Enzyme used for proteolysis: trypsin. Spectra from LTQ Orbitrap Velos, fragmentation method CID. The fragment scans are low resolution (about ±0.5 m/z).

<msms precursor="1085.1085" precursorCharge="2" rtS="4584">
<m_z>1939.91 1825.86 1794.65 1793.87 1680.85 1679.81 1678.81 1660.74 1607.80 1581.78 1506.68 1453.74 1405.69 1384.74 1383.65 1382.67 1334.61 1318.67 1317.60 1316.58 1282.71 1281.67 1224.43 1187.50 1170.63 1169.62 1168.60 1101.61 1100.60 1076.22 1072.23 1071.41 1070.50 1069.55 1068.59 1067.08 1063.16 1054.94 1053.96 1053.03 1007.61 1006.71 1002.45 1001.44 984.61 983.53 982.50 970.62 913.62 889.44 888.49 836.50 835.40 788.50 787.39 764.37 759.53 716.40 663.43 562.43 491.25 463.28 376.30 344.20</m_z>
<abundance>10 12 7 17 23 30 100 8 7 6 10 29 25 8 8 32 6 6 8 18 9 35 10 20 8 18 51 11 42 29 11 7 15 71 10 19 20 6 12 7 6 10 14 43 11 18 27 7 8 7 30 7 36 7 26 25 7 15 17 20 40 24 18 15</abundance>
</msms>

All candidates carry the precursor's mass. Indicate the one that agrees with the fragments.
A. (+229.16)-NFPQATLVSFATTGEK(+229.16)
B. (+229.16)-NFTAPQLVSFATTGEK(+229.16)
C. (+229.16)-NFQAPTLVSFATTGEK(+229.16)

A = (+229.16)-NFPQATLVSFATTGEK(+229.16). Per candidate, the matched b and y ions number 28 for A, 23 for B and 25 for C.

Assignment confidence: 99%
Peak identities: 376.30 -> y1; 562.43 -> y3; 663.43 -> y4; 764.37 -> y5; 835.40 -> y6; 982.50 -> y7; 1069.55 -> y8; 1168.60 -> y9; 1281.67 -> y10; 1382.67 -> y11; 1453.74 -> y12; 1581.78 -> y13; 1678.81 -> y14; 1825.86 -> y15; 913.62 -> y15(2+); 344.20 -> b1; 491.25 -> b2; 716.40 -> b4; 787.39 -> b5; 888.49 -> b6; 1001.44 -> b7; 1100.60 -> b8; 1187.50 -> b9; 1334.61 -> b10; 1405.69 -> b11; 1506.68 -> b12; 1607.80 -> b13; 1793.87 -> b15; 1316.58 -> b10-H2O; 463.28 -> a2; 759.53 -> a5; 1076.22 -> prec-H2O(2+); 788.50 -> b5 iso1; 836.50 -> y6 iso1; 889.44 -> b6 iso1; 1002.45 -> b7 iso1; 1070.50 -> y8 iso1; 1101.61 -> b8 iso1; 1282.71 -> y10 iso1; 1317.60 -> b10-H2O iso1; 1383.65 -> y11 iso1; 1679.81 -> y14 iso1